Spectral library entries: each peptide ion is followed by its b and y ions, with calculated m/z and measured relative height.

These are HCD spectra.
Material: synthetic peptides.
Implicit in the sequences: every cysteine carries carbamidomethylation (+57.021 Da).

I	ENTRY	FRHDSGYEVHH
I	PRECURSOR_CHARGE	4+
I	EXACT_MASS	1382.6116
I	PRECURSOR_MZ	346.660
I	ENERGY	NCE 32
147.071 30 y2 2+, 156.077 999 y1, 196.606 50 y3 2+, 221.121 60 b3 2+, 278.635 230 b4 2+, 293.136 220 y2, 304.177 160 b2, 322.151 270 b5 2+, 350.662 340 b6 2+, 392.204 100 y3
432.193 60 b7 2+, 441.236 90 b3, 521.247 60 y4, 556.263 120 b4, 643.295 60 b5, 700.316 679 b6, 863.379 80 b7
END

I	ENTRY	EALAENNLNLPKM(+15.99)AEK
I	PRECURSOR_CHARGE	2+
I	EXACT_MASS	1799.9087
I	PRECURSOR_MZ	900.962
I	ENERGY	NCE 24
147.113 120 y1, 201.087 140 b2, 276.155 80 y2, 314.171 210 b3, 347.193 140 y3, 385.208 120 b4, 494.228 110 y4, 514.251 120 b5, 622.323 40 y5, 628.294 50 b6
644.340 200 y11 2+, 708.861 160 y12 2+, 719.376 999 y6, 727.869 20 b13 2+, 742.337 90 b7, 744.380 490 y13 2+, 800.922 350 y14 2+, 827.909 120 b15 2+, 832.460 200 y7, 836.440 120 y15 2+
855.421 150 b8, 946.503 350 y8, 969.464 80 b9, 1059.587 180 y9, 1082.548 360 b10, 1173.630 150 y10, 1287.673 290 y11, 1307.695 30 b12, 1416.715 190 y12, 1454.731 50 b13
1487.752 90 y13, 1525.768 20 b14, 1654.811 60 b15
END

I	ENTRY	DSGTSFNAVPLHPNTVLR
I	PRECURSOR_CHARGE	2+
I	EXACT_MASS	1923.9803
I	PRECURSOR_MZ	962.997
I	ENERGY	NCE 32
175.119 30 y1, 361.135 20 b4, 523.809 60 y9 2+, 573.343 10 y10 2+, 595.236 20 b6, 665.883 10 y12 2+, 699.415 270 y6, 709.279 20 b7, 739.417 10 y13 2+, 780.316 110 b8
836.474 80 y7, 879.384 40 b9, 905.484 30 y17 2+, 949.558 20 y8, 1046.611 999 y9, 1145.679 110 y10, 1216.716 70 y11, 1226.580 30 b12, 1330.759 70 y12, 1477.827 30 y13
1564.859 10 y14
END

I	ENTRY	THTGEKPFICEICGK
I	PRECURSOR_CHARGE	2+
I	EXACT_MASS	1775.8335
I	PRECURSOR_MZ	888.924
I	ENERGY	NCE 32
147.113 90 y1, 204.134 180 y2, 239.114 999 b2, 340.162 200 b3, 364.165 529 y3, 477.249 130 y4, 526.226 240 b5, 606.292 90 y5, 650.803 50 b11 2+, 654.321 220 b6
766.322 190 y6, 769.871 110 y13 2+, 838.400 90 y14 2+, 879.406 110 y7, 1011.526 80 b9, 1123.527 509 y9, 1251.622 50 y10, 1300.599 90 b11, 1413.683 70 b12, 1437.687 100 y12
1538.734 200 y13
END

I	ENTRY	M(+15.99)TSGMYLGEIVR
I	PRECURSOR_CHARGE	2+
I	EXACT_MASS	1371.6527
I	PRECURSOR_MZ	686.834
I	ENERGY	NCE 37
175.119 450 y1, 249.090 629 b2, 274.187 110 y2, 336.122 40 b3, 387.271 250 y3, 393.144 80 b4, 516.314 100 y4, 524.184 20 b5, 573.336 879 y5, 686.420 729 y6
849.483 939 y7, 980.523 350 y8, 1037.545 759 y9, 1124.577 999 y10, 1225.625 210 y11
END

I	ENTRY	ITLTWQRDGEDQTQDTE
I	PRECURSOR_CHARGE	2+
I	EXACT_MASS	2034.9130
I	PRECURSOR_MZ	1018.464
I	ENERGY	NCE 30
148.060 390 y1, 215.139 999 b2, 249.108 549 y2, 364.135 180 y3, 429.271 380 b4, 492.194 240 y4, 593.241 150 y5, 772.871 80 b13 2+, 894.413 90 b15 2+, 899.510 420 b7
1014.537 440 b8, 1071.558 130 b9, 1200.601 380 b10, 1293.519 220 y11, 1315.628 569 b11, 1421.578 170 y12, 1443.686 430 b12, 1544.734 160 b13, 1607.657 150 y13, 1672.792 80 b14
1708.704 70 y14
END

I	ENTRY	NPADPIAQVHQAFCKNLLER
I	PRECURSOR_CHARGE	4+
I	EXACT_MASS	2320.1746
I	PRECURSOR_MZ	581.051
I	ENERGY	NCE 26
175.119 45 y1, 212.103 182 b2, 283.140 106 b3, 398.167 151 b4, 417.246 91 y3, 472.579 15 y11 3+, 505.601 15 y12 3+, 530.330 76 y4, 548.288 91 y13 3+, 571.967 212 y14 3+
609.661 197 y15 3+, 639.835 45 y10 2+, 642.012 999 y16 3+, 644.373 151 y5, 680.355 409 y17 3+, 704.034 121 y18 3+, 708.364 197 y11 2+, 736.385 76 y19 3+, 757.898 91 y12 2+, 772.468 30 y6
775.364 15 b14 2+, 821.928 76 y13 2+, 857.446 288 y14 2+, 913.988 61 y15 2+, 962.515 45 y16 2+
END

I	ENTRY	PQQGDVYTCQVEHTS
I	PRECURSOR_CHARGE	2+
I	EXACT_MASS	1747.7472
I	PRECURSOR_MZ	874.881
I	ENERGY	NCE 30
207.098 20 y2, 226.119 999 b2, 344.156 370 y3, 354.177 400 b3, 411.199 70 b4, 473.199 180 y4, 526.226 360 b5, 572.267 90 y5, 625.294 190 b6, 700.326 40 y6
771.836 170 b13 2+, 788.357 100 b7, 822.360 160 b14 2+, 860.357 170 y7, 889.405 40 b8, 961.404 320 y8, 1124.468 380 y9, 1177.494 50 b10, 1223.536 210 y10, 1276.563 60 b11
1338.563 50 y11, 1395.584 260 y12, 1405.605 90 b12, 1523.643 180 y13
END

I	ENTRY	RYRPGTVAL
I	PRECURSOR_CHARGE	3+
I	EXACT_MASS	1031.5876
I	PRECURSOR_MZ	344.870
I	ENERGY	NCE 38
132.102 999 y1, 203.139 80 y2, 238.640 150 b3 2+, 315.677 160 b5 2+, 320.172 120 b2, 366.201 569 b6 2+, 415.735 150 b7 2+, 476.273 60 b3, 630.347 30 b5, 731.395 160 b6
830.463 70 b7
END

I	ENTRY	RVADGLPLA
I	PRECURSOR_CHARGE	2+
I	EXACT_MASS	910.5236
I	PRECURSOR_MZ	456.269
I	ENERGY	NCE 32
203.139 30 y2, 300.192 160 y3, 355.203 20 b7 2+, 442.241 50 b4, 499.262 170 b5, 612.346 999 b6, 822.483 20 b8
END